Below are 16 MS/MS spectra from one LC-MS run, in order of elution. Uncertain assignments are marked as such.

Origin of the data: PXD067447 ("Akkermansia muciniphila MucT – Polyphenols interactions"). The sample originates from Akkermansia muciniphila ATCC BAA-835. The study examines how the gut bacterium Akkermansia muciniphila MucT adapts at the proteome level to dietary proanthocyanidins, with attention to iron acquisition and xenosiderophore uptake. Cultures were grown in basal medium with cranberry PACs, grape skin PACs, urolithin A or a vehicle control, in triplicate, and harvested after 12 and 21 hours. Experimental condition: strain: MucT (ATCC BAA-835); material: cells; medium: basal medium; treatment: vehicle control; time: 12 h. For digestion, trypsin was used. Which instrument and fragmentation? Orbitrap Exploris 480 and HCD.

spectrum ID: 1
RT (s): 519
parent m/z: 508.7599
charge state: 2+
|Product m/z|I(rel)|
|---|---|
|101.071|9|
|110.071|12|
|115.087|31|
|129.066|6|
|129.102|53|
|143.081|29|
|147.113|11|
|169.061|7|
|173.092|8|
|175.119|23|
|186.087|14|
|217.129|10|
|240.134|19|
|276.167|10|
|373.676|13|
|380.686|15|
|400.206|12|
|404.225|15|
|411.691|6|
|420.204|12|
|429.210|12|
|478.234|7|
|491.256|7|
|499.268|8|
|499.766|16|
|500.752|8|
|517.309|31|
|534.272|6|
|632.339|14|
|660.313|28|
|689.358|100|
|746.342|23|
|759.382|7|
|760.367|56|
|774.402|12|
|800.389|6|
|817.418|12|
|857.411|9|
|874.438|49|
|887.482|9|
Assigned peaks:
175.12: y1+
276.17: y2+
404.23: y3+
517.31: y4+
632.34: y5+
689.36: y6+
817.42: y7+
874.44: y8+
143.08: b2+
800.39: y7-NH3+
400.21: y7-H2O++
857.41: y8-NH3+
429.21: y8-NH3++
115.09: a2+
129.07: AG internal
186.09: GQ internal
101.07: immonium Q
Putative peptide: AAGQGDLQTR (confidence 99%)
PTMs: none
Elemental formula: C40H69N15O16
Precursor mass error: +0.6 ppm
Intensity explained: 52%
Observed mass: 1015.505 Da
Residues the ladder does not order: none

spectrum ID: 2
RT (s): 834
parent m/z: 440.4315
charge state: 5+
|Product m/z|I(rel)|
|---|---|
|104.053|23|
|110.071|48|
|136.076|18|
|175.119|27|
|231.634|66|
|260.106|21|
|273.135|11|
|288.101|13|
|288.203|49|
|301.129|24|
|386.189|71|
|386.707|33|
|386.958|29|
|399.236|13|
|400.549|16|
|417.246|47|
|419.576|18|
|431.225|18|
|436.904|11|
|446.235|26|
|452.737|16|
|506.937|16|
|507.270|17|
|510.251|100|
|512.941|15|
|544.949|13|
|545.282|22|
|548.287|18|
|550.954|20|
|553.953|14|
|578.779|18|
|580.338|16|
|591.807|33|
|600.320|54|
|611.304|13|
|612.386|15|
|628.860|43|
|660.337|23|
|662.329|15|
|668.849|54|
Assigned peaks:
175.12: y1+
288.20: y2+
417.25: y3+
548.29: y4+
662.33: y5+
600.32: b10++
400.55: b10+++
668.85: b11++
446.24: b11+++
512.94: b13+++
550.95: b14+++
399.24: y3-H2O+
591.81: b10-NH3++
660.34: b11-NH3++
260.11: QM internal
104.05: immonium M
110.07: immonium H
Putative peptide: KRVSQMTRPDHISNMEIR (confidence 90%)
PTMs: none
Elemental formula: C90H156N32O28S2
Precursor mass error: +0.1 ppm
Intensity explained: 45%
Observed mass: 2197.121 Da
Residues the ladder does not order: K1-D10, I12-S13

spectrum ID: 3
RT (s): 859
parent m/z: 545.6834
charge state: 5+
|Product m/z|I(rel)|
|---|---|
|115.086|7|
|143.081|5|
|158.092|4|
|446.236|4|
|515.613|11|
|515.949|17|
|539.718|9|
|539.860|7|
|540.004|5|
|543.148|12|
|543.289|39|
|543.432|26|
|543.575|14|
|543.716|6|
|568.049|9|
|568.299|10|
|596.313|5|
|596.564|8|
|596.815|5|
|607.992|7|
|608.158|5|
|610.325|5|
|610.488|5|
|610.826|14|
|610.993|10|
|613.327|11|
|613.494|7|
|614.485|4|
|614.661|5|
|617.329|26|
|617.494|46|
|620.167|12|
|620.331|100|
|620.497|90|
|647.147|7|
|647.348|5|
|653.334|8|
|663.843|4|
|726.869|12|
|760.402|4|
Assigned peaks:
760.40: y6+
143.08: b2+
115.09: a2+
Putative peptide: AAEAPAADQPKQEKEITVSPEQMKK (confidence 60%)
Observed mass: 2723.381 Da

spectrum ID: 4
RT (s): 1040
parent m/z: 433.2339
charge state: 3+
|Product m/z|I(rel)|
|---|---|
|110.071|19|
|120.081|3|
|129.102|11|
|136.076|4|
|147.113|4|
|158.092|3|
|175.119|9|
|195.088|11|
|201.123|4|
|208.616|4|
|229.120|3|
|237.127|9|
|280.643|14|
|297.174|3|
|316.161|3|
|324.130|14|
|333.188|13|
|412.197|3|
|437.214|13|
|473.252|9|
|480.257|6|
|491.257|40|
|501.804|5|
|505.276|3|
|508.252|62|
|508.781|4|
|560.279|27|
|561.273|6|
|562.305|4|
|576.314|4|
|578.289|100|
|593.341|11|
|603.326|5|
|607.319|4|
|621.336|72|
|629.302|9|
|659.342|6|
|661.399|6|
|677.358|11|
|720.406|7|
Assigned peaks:
175.12: y1+
333.19: y3+
491.26: y5+
578.29: y6+
677.36: y7+
195.09: b2+
324.13: b3+
437.21: b4+
508.25: b5+
621.34: b6+
720.41: b7+
158.09: y1-NH3+
316.16: y3-NH3+
208.62: y4-H2O++
237.13: y5-H2O++
560.28: y6-H2O+
280.64: y6-H2O++
659.34: y7-H2O+
603.33: b6-H2O+
480.26: a5+
593.34: a6+
110.07: immonium H
Putative peptide: GHELALVSGTGTR (confidence 99%)
PTMs: none
Elemental formula: C54H92N18O19
Precursor mass error: +1.0 ppm
Intensity explained: 84%
Observed mass: 1296.680 Da
Residues the ladder does not order: G1-H2, G9-T10, G11-T12

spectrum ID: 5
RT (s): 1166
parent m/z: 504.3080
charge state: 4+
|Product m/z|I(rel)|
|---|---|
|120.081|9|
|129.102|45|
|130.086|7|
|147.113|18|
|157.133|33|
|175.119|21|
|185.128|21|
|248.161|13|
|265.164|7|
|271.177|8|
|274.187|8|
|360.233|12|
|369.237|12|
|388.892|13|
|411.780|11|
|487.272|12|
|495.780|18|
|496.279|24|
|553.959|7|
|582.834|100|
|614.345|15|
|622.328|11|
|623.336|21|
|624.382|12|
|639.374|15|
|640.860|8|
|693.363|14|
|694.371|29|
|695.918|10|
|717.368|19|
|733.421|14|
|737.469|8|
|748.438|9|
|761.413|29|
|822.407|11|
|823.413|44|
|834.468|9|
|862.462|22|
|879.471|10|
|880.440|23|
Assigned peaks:
175.12: y1+
582.83: y10++
388.89: y10+++
639.37: y11++
695.92: y12++
624.38: b5+
737.47: b6+
369.24: b6++
360.23: b6-H2O++
Putative peptide: RIPEKLIPQVRPVANQR (confidence 90%)
PTMs: none
Elemental formula: C89H156N30O23
Precursor mass error: +3.4 ppm
Intensity explained: 28%
Observed mass: 2013.203 Da
Residues the ladder does not order: R1-K5, P8-Q16

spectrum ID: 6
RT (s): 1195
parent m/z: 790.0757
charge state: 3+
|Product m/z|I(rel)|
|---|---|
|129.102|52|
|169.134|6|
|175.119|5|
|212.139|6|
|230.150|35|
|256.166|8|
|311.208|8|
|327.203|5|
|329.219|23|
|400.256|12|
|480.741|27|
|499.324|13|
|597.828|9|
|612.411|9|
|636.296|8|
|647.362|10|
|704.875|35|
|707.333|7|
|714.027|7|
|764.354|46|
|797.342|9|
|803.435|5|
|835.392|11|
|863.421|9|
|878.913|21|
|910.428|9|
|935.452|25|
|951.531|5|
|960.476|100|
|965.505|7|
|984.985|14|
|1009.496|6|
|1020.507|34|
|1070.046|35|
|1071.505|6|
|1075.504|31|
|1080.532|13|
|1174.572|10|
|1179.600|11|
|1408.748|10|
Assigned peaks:
175.12: y1+
965.51: b9+
1179.60: b11+
1075.50: y11-NH3+
Putative peptide: VAVISHDDKVDPVGACVGM(+15.99)RGAR (confidence 60%)
Observed mass: 2367.205 Da

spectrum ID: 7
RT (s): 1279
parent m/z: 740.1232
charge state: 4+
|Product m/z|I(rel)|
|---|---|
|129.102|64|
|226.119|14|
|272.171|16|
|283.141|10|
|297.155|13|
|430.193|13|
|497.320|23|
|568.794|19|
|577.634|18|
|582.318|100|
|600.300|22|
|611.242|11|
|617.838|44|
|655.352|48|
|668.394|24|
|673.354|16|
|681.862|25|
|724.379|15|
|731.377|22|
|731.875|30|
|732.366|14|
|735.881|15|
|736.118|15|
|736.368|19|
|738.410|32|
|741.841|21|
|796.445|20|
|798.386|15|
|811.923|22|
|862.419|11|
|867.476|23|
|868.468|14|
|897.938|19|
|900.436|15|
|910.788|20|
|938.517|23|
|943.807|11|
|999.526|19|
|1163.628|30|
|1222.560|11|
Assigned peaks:
272.17: y2+
497.32: y4+
796.45: y7+
867.48: y8+
938.52: y9+
1163.63: y11+
582.32: y11++
617.84: y12++
681.86: y13++
738.41: y14++
811.92: y15++
868.47: y16++
430.19: b4+
600.30: b6+
1222.56: b11+
741.84: b13++
798.39: b14++
862.42: b15++
897.94: b16++
673.35: y13-NH3++
283.14: b3-H2O+
226.12: PQ internal
297.16: QAP internal
Putative peptide: DGKEAVSKDYEIM(+15.99)LQAPQAAQGNPKPR (confidence 99%)
PTMs: oxidation on M13
Elemental formula: C126H205N37O43S
Precursor mass error: -2.6 ppm
Intensity explained: 59%
Observed mass: 2956.464 Da
Residues the ladder does not order: D1-E4, A5-V6, S7-E11, P17-Q18, Q21-N23, P24-K25, P26-R27

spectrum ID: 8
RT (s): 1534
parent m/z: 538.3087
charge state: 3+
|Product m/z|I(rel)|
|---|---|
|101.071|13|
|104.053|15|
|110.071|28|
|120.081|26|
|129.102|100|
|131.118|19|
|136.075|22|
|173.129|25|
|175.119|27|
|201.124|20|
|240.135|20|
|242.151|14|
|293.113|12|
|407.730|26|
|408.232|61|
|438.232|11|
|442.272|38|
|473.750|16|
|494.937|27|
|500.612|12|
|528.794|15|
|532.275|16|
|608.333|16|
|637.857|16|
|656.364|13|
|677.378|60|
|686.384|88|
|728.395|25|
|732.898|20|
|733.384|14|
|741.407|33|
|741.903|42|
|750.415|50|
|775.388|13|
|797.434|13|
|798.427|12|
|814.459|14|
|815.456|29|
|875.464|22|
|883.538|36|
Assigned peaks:
175.12: y1+
883.54: y7+
442.27: y7++
637.86: y10++
240.14: b2+
101.07: immonium Q
136.08: immonium Y
Putative peptide: (-17.03)-QKVYEVPEKIQIR (confidence 90%)
PTMs: cyclisation to pyroglutamate on the N-terminus
Elemental formula: C74H121N19O21
Precursor mass error: +3.6 ppm
Intensity explained: 16%
Observed mass: 1611.904 Da
Residues the ladder does not order: Q1-K2, Y4-V6, P7-I12

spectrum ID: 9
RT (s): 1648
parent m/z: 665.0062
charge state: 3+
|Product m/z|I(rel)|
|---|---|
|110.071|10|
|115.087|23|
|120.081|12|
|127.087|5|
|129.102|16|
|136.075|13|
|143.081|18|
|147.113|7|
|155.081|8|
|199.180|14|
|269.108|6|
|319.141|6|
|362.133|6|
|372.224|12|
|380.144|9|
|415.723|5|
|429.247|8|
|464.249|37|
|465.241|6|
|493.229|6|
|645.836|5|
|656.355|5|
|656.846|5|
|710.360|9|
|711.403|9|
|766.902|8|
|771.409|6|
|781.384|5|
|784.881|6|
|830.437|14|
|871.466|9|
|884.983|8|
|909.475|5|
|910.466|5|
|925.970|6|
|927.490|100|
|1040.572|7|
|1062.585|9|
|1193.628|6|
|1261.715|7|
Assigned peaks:
147.11: y1+
830.44: y7+
415.72: y7++
927.49: y8+
464.25: y8++
1040.57: y9+
645.84: y11++
710.36: y12++
766.90: y13++
925.97: y16++
143.08: b2+
129.10: y1-H2O+
909.48: y8-H2O+
910.47: y8-NH3+
115.09: a2+
319.14: GNF internal
362.13: ESY-H2O internal
380.14: ESY internal
493.23: IESY internal
120.08: immonium F
136.08: immonium Y
Putative peptide: AAGNFIESYIPPSKQNEK (confidence 90%)
PTMs: none
Elemental formula: C89H137N23O29
Precursor mass error: +0.8 ppm
Intensity explained: 69%
Observed mass: 1991.997 Da
Residues the ladder does not order: G3-F5, S8-Y9, P12-E17

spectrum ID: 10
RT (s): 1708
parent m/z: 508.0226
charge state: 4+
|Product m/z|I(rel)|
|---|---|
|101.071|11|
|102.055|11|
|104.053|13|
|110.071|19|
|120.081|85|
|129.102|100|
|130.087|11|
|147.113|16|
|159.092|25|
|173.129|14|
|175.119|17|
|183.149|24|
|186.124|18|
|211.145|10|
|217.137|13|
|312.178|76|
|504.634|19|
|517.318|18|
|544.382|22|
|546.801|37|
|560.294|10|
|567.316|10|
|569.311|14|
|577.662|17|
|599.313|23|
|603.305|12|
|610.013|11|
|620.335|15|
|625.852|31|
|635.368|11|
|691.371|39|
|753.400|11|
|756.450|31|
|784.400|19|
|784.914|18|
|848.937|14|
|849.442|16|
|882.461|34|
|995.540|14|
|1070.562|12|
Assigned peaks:
147.11: y1+
567.32: y4+
882.46: y7+
995.54: y8+
546.80: y9++
620.34: y10++
129.10: y1-H2O+
130.09: y1-NH3+
211.15: b2-NH3+
101.07: immonium Q
102.06: immonium E
120.08: immonium F
Putative peptide: VKEGQTFFPLSVEYKEK (confidence 90%)
PTMs: none
Elemental formula: C95H145N21O28
Precursor mass error: +2.2 ppm
Intensity explained: 39%
Observed mass: 2028.061 Da
Residues the ladder does not order: V1-F7, S11-E13, Y14-E16

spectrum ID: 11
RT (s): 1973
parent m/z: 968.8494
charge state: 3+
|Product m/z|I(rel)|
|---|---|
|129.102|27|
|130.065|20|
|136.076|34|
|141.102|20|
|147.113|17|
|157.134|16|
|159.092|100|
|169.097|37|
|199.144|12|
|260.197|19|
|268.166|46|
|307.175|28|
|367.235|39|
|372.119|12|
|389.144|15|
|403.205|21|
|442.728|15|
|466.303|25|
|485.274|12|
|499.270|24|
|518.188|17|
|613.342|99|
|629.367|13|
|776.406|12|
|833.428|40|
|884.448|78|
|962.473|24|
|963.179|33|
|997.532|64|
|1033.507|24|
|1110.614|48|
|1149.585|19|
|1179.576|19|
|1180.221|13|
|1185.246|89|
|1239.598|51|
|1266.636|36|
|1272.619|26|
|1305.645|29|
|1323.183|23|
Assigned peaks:
147.11: y1+
260.20: y2+
1149.59: b21++
1266.64: b23++
1323.18: b24++
129.10: y1-H2O+
963.18: parent-NH3+++
136.08: immonium Y
Putative peptide: MSVNNHFKMLVNTTDRAPALGYAILK (confidence 60%)
Observed mass: 2903.526 Da

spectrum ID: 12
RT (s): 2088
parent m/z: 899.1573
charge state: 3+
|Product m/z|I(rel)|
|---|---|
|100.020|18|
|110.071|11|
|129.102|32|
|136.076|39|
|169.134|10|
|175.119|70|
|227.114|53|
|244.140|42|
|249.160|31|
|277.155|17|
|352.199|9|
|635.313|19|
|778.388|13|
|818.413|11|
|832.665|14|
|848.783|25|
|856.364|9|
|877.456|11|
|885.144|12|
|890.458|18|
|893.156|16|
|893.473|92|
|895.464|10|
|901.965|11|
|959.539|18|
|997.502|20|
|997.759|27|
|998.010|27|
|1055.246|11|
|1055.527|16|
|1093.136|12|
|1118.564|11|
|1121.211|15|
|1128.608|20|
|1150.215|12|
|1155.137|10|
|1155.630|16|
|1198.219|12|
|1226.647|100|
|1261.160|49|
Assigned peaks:
175.12: y1+
778.39: y6+
901.97: y15++
1128.61: y19++
1226.65: y21++
244.14: b2+
959.54: b17++
1155.14: b20++
1261.16: b22++
227.11: b2-NH3+
893.16: parent-H2O+++
893.47: parent-NH3+++
249.16: LY-CO internal
277.16: LY internal
110.07: immonium H
136.08: immonium Y
1155.63: b20++ isotope
Putative peptide: SRPVPVKEAAALYRLHELMFPDR (confidence 90%)
PTMs: none
Elemental formula: C122H195N35O32S
Precursor mass error: +2.7 ppm
Intensity explained: 63%
Observed mass: 2694.450 Da
Residues the ladder does not order: S1-R2, P3-V4, P5-E8, A9-E17, L18-F20, P21-D22

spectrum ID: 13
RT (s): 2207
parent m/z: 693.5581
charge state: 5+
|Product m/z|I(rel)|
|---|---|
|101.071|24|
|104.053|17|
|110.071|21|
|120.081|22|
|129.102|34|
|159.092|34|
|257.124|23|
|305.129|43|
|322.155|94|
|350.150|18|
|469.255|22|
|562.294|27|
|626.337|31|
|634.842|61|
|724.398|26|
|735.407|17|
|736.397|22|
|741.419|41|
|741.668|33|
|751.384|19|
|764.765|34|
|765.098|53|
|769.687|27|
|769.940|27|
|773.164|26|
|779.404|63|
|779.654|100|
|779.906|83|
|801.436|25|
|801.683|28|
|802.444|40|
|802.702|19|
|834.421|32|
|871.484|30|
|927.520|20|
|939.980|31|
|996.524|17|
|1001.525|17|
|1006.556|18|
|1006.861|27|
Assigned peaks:
1001.53: y8+
626.34: y10++
724.40: y12++
939.98: y16++
996.52: y17++
350.15: b2+
129.10: y1-H2O+
322.16: a2+
110.07: immonium H
120.08: immonium F
159.09: immonium W
Putative peptide: WYPGGGIYRHVWLTESNPVHIEHWGVFVK (confidence 90%)
PTMs: none
Elemental formula: C167H231N43O39
Precursor mass error: +3.7 ppm
Intensity explained: 26%
Observed mass: 3462.754 Da
Residues the ladder does not order: W1-Y2, P3-W12, T14-N17, P18-V19, H20-I21, E22-K29

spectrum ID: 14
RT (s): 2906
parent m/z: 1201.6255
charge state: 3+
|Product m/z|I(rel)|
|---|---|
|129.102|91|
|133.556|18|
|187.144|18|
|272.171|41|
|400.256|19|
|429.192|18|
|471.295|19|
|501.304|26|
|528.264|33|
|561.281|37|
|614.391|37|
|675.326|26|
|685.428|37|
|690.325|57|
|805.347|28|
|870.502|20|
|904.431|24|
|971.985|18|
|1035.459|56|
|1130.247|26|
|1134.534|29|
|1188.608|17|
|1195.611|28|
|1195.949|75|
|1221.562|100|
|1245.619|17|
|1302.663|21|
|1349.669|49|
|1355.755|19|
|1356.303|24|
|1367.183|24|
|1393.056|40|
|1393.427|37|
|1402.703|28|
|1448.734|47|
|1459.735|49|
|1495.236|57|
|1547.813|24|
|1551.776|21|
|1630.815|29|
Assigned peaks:
561.28: y5+
690.33: y6+
805.35: y7+
904.43: y8+
1035.46: y9+
1134.53: y10+
1221.56: y11+
1349.67: y12+
675.33: y12++
1448.73: y13+
1547.81: y14+
1188.61: y22++
1245.62: y23++
1302.66: y24++
1367.18: y25++
1402.70: y26++
1459.74: y27++
1495.24: y28++
1551.78: y29++
1630.82: y31++
1130.25: y32+++
501.30: b5+
614.39: b6+
685.43: b7+
870.50: b9+
971.99: b19++
187.14: a2+
1195.61: parent-H2O+++
1195.95: parent-NH3+++
400.26: LKSA internal
Putative peptide: TLKSALANAENNAELSVDTLVVKSVMVDEGPTMR (confidence 99%)
PTMs: none
Elemental formula: C152H260N42O54S2
Precursor mass error: +6.0 ppm
Intensity explained: 75%
Observed mass: 3601.855 Da
Residues the ladder does not order: T1-L2, S4-A5, A13-T19, G30-R34

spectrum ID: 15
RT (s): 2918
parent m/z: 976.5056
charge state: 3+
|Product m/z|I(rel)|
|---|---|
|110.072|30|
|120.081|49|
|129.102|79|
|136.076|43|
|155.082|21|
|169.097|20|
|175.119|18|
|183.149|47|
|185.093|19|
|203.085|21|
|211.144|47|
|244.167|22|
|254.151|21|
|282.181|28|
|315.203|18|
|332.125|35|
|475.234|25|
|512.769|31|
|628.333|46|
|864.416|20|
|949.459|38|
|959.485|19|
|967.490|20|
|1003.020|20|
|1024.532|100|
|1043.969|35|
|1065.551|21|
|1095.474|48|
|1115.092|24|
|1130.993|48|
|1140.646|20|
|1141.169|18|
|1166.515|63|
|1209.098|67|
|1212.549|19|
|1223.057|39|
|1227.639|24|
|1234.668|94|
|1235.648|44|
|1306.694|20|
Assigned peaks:
315.20: y3+
628.33: y6+
1024.53: y10+
512.77: y10++
1234.67: y12+
129.10: y1-H2O+
282.18: PLA internal
120.08: immonium F
136.08: immonium Y
Putative peptide: IFGDMVGEEYALSPLAPIPDALPTDPAK (confidence 60%)
Observed mass: 2926.495 Da

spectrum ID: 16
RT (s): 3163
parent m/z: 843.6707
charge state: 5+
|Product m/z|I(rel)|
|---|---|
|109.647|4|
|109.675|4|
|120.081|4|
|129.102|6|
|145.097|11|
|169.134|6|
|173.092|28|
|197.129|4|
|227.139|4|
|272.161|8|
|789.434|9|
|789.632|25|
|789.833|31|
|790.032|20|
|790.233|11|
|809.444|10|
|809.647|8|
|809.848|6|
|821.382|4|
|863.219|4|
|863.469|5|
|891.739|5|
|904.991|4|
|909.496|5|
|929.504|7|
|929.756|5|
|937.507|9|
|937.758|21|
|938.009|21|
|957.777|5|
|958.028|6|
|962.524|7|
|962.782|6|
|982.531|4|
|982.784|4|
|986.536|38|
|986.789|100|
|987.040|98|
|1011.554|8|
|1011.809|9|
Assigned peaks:
821.38: y6+
789.43: y34^5
173.09: b2+
272.16: b3+
929.50: b9+
145.10: a2+
120.08: immonium F
789.63: y34^5 isotope
789.83: y34^5 2nd isotope
790.03: y34^5 3rd isotope
Putative peptide: TAVPVNALYLPGRKPAVTRELLSPAYLLEFLEKEMER (confidence 60%)
Observed mass: 4213.317 Da